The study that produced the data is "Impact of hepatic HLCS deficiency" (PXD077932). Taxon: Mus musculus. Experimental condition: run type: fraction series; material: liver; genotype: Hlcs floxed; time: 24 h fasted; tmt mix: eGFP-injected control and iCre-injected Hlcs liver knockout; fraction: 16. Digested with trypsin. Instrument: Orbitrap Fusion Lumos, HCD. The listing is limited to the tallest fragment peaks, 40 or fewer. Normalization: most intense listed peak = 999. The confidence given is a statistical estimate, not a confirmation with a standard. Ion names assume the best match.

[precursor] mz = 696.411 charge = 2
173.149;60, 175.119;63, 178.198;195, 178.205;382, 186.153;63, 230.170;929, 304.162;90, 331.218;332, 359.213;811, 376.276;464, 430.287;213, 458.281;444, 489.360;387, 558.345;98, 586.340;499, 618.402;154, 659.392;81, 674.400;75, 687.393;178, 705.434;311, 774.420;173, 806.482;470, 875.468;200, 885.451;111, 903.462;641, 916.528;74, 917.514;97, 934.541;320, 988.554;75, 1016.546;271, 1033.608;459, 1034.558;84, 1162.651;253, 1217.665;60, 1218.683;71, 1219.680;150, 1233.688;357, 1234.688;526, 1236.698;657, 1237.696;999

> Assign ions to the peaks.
{"376.276": "y1 +K[+229.1629]", "489.360": "y2 +L", "618.402": "y3 +E", "705.434": "y4 +S", "806.482": "y5 +T", "934.541": "y6 +Q", "1033.608": "y7 +V", "359.213": "b1 +[+229.1629]-E", "458.281": "b2 +V", "586.340": "b3 +Q", "687.393": "b4 +T", "774.420": "b5 +S", "903.462": "b6 +E", "1016.546": "b7 +L", "916.528": "y6-H2O", "917.514": "y6-NH3", "885.451": "b6-H2O", "331.218": "a1", "430.287": "a2", "558.345": "a3", "659.392": "a4", "875.468": "a6", "988.554": "a7", "230.170": "whole tag"}

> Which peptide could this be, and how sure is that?
[+229.1629]-EVQTSELK[+229.1629] - confident, 99%

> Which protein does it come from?
Band 4.1-like protein 2 (Epb41l2, O70318), residues 189 to 196.

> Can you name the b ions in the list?
b1, b2, b3, b4, b5, b6 and b7.